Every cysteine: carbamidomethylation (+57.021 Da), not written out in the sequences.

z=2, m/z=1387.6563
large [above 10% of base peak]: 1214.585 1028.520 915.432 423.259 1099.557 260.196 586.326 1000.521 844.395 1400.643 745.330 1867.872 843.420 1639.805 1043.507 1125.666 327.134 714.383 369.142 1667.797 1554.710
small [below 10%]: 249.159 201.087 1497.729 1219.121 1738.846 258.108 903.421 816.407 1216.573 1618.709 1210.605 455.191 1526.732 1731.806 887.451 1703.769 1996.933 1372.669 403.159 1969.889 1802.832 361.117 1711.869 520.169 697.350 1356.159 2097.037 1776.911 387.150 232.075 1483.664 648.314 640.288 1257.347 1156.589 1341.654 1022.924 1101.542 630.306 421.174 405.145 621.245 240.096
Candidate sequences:
#1 ACEIRDVAIADGEM(+15.99)AIAEEQYYIK	0.99
Monoisotopic mass: 2773.2939 Da | Error: +1.5 ppm | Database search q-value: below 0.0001 | Protein match: Paraflagellar rod protein 2C (LMXM_16_1430, E9AQV6) | Taxon: Leishmania mexicana | Neutral mass: 2773.298 Da | Residues whose order the peaks leave open: A1-C2, I4-R5, G12-E13, M14-A15, I23-K24
Identified fragments: internal AE = 201.09, b2+ = 232.08, internal EQ-H2O = 240.10, internal EQ = 258.11, y2+ = 260.20, internal YY = 327.13, b3+ = 361.12, internal EEQ-H2O = 369.14, internal EEQ = 387.15, internal EQY-H2O = 403.16, internal GEM(+15.99)A = 405.15, internal EQY = 421.17, y3+ = 423.26, internal QYY = 455.19, y4+ = 586.33, b5+ = 630.31, y5-NH3+ = 697.35, y5+ = 714.38, b6+ = 745.33, a7+ = 816.41, y6+ = 843.42, b7+ = 844.40, b8+ = 915.43, a9+ = 1000.52, b9+ = 1028.52, y8+ = 1043.51, b10+ = 1099.56, y9+ = 1156.59, y10-NH3+ = 1210.61, b11+ = 1214.59, b13+ = 1400.64, b15+ = 1618.71, b16-CH4SO+ = 1667.80, b16+ = 1731.81, b17-CH4SO+ = 1738.85, b17+ = 1802.83, b18-CH4SO+ = 1867.87, b19-CH4SO+ = 1996.93

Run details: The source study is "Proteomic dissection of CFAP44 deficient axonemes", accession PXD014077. The sample was obtained from Leishmania mexicana MHOM/GT/2001/U1103. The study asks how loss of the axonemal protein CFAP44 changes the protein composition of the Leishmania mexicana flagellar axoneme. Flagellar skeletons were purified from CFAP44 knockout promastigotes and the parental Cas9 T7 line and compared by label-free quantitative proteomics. Recorded for this sample: strain: MHOM/GT/2001/U1103 Cas9 T7; material: flagellar skeletons (axonemes) of promastigotes; genotype: parental (Cas9 T7); extract: detergent- and salt-insoluble flagellar skeleton fraction. Digest: trypsin. Instrument: Q Exactive, HCD.